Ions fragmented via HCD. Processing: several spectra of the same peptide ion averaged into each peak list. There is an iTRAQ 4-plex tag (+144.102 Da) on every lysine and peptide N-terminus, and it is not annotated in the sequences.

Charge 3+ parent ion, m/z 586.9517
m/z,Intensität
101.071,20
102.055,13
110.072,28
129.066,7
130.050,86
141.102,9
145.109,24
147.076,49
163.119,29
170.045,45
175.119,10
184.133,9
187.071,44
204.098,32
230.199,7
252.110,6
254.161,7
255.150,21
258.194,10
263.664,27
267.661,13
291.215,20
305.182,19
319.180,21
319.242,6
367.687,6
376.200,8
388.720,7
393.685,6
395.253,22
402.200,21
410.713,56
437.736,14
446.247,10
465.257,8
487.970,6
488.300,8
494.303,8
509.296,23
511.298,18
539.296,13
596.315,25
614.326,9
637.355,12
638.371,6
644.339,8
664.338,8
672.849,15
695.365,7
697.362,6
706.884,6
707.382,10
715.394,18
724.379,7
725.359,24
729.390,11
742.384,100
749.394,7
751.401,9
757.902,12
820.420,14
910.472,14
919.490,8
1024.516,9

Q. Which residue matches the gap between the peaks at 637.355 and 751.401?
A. Gap: 114.046 | Match: asparagine (N) | Residue mass: 114.043

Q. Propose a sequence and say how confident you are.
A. LHNQNS[+79.9663]VPRDGLGQ (0.99)

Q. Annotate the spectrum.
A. 101.071 [Q immonium], 110.072 [H immonium], 129.066 [y1-H2O], 130.050 [y1-NH3], 145.109 [intact tag], 147.076 [y1], 187.071 [y2-NH3], 204.098 [y2], 230.199 [a1], 252.110 [internal-HN], 254.161 [internal-PR], 255.150 [b3 2+], 258.194 [b1], 319.180 [b4 2+], 367.687 [b5-NH3 2+], 376.200 [b5 2+], 395.253 [b2], 410.713 [b6-H3PO4 2+], 509.296 [b3], 539.296 [internal-PRDGL], 596.315 [internal-PRDGLG], 637.355 [b4], 644.339 [b10-H3PO4 2+], 672.849 [b11-H3PO4 2+], 724.379 [y7-H2O], 725.359 [y7-NH3], 729.390 [b12-H3PO4 2+], 742.384 [y7], 751.401 [b5], 757.902 [b13-H3PO4 2+], 820.420 [b6-H3PO4], 910.472 [y9-H3PO4], 919.490 [b7-H3PO4], 1024.516 [y10-H3PO4]

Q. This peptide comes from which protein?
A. Golgin subfamily A member 3 (Golga3, P55937), residues 1474 to 1487.

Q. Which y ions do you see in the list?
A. y1, y2 and y7.

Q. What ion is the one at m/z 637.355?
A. At m/z 637.355 the ion is b4, which denotes the first 4 residues (LHNQ), charge 1+.

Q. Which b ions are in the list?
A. b1, b2, b3, b4 and b5.